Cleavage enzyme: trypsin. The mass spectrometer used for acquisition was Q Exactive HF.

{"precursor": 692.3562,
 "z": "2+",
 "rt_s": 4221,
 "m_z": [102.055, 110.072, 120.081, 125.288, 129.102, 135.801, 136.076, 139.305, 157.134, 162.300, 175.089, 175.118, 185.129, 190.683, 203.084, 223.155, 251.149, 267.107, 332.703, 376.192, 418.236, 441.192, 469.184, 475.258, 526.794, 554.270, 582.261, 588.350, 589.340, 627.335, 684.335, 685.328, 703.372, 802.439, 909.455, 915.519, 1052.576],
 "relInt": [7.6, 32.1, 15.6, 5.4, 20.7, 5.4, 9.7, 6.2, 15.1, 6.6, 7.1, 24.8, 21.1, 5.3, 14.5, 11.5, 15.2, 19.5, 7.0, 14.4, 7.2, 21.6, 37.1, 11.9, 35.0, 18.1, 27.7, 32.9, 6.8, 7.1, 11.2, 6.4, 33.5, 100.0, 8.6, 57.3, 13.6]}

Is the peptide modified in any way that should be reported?
No, none to report.

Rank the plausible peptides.
MAEHIVDLVSNR
P(correct): 99%

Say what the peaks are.
802.44  y7
915.52  y8
469.18  b4
526.79  y9++
703.37  y6
588.35  y5
110.07  immonium H
582.26  b5
175.12  y1
441.19  a4
267.11  int EH
554.27  a5
251.15  int HI
203.08  b2
376.19  y3
1052.58  y9
475.26  y4
223.16  int HI-CO
909.46  b8
102.06  immonium E
175.09  a2

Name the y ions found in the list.
y1, y3, y4, y5, y6, y7, y8 and y9.

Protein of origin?
Glycerol-3-phosphate dehydrogenase (BATR1942_02250, A0ABM5LUL1), residues 382 to 393.

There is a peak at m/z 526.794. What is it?
mz=526.794; ion=y9++; description=the last 9 residues (HIVDLVSNR), charge 2+

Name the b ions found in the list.
b2, b4, b5 and b8.